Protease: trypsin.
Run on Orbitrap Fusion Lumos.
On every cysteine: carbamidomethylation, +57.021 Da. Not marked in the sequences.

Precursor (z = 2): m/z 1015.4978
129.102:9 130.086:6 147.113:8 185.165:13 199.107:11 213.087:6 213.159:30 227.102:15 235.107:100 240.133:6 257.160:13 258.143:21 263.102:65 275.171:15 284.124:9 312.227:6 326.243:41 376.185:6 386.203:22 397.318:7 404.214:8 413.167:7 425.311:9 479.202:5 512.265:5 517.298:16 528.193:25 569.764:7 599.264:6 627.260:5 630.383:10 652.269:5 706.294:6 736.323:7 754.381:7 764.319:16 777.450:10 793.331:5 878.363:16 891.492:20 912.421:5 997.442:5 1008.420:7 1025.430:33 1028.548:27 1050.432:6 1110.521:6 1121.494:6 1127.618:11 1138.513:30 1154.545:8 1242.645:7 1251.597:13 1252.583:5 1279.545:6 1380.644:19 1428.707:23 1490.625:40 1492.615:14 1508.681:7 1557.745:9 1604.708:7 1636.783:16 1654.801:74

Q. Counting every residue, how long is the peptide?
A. Number of residues: 17.

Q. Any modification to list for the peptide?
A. No.

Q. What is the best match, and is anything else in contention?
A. DFLPEGEDVHNFLLEQK
Confidence in the match: 99%
Also possible: none

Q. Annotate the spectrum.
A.
147.11,y1
275.17,y2
404.21,y3
517.30,y4
630.38,y5
777.45,y6
891.49,y7
1028.55,y8
1127.62,y9
1242.65,y10
1428.71,y12
1557.75,y13
1654.80,y14
263.10,b2
376.19,b3
129.10,y1-H2O
130.09,y1-NH3
257.16,y2-H2O
258.14,y2-NH3
386.20,y3-H2O
1636.78,y14-H2O
1121.49,b10-H2O
235.11,a2
199.11,internal PE-CO
227.10,internal PE
284.12,internal PEG
413.17,internal PEGE
528.19,internal PEGED
627.26,internal PEGEDV

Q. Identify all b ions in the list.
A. b2 and b3.